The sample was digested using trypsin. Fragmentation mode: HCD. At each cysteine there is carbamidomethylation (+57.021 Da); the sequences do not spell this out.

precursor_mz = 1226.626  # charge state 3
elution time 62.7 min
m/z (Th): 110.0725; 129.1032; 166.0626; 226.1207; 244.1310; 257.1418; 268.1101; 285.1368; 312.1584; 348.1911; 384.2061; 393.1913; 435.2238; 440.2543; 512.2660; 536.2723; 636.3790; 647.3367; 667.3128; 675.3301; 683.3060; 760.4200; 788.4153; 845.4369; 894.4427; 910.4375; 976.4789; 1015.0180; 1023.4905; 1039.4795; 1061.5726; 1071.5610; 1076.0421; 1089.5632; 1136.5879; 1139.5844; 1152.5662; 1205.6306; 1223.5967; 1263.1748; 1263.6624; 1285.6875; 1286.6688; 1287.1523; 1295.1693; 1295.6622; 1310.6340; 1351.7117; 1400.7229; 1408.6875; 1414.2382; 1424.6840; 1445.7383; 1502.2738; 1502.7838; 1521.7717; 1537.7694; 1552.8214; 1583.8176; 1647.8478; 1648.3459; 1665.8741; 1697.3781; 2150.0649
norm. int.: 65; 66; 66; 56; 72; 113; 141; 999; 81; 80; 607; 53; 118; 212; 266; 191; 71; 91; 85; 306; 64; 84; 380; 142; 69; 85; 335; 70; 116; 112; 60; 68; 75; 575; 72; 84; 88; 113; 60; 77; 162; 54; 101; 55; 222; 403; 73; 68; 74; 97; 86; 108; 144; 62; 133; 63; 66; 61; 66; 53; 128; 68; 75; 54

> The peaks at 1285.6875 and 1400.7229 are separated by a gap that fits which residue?
Here the gap is 115.0354, a match for aspartate (D) with its residue mass of 115.0269.

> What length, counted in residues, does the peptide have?
Peptide length = 33 residues.

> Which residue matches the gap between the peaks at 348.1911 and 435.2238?
Peak-to-peak difference 87.0327; matches serine (S), residue mass 87.0320.

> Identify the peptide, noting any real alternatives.
FHVQYLGMLPVDKPVGMDILNSAIENLM(+15.99)TSSNK (confident, 99%)

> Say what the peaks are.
{"y3": 348.1911, "y4": 435.2238, "y5": 536.2723, "y6": 683.3060, "y8": 910.4375, "y9": 1039.4795, "y10": 1152.5662, "y11": 1223.5967, "y12": 1310.6340, "y13": 1424.6840, "y14": 1537.7694, "y20": 2150.0649, "y21++": 1139.5844, "y24++": 1295.1693, "y25++": 1351.7117, "y27++": 1445.7383, "y28++": 1502.2738, "y29++": 1583.8176, "y30++": 1647.8478, "y31++": 1697.3781, "b2": 285.1368, "b3": 384.2061, "b4": 512.2660, "b5": 675.3301, "b6": 788.4153, "b7": 845.4369, "b8": 976.4789, "b9": 1089.5632, "b11": 1285.6875, "b12": 1400.7229, "b23++": 1263.6624, "y1-H2O": 129.1032, "y2-NH3": 244.1310, "b9-H2O": 1071.5610, "a2": 257.1418, "a5": 647.3367, "a6": 760.4200, "a9": 1061.5726, "int PVD": 312.1584, "int PVDK": 440.2543, "int PVDKPV": 636.3790, "Imm-H": 110.0725, "y24++ iso1": 1295.6622, "y28++ iso1": 1502.7838, "y30++ iso1": 1648.3459}

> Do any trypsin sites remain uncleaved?
Missed sites: 0.

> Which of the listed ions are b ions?
b2, b3, b4, b5, b6, b7, b8, b9, b11, b12 and b23.